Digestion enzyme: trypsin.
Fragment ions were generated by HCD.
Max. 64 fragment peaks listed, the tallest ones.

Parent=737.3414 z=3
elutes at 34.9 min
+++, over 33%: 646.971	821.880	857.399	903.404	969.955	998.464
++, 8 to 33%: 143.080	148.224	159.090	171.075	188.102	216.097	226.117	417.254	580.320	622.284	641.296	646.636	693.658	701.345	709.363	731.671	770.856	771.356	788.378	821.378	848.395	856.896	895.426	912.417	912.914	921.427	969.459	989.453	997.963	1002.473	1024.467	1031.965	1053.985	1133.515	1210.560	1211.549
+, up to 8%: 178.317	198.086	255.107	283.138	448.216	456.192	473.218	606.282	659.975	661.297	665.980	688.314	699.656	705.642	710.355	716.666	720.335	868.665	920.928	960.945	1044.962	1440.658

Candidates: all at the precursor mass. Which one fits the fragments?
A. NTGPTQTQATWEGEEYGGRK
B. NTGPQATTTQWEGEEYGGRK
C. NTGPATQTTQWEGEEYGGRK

B, peptide NTGPQATTTQWEGEEYGGRK. b and y ions matched: 11 for A, 16 for B and 14 for C.

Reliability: 99%
Assigned peaks:
Imm-W	159.090
a(2)	188.102
b(2)-H2O	198.086
b(2)	216.097
b(3)-H2O	255.107
internal GPQ	283.138
y(4)	417.254
y(8)++	448.216
y(5)	580.320
y(17)+++	646.636
y(11)-NH3++	661.297
y(6)	709.363
y(12)++	720.335
parent-NH3+++	731.671
y(13)++	770.856
b(8)	771.356
y(14)++	821.378
y(14)++ iso1	821.880
y(15)-NH3++	848.395
y(15)++	856.896
y(8)	895.426
y(16)-NH3++	912.417
y(16)-NH3++ iso1	912.914
y(16)++	920.928
y(17)-NH3++	960.945
y(17)++	969.459
y(18)-NH3++	989.453
y(18)++	997.963
y(9)	1024.467
y(10)	1210.560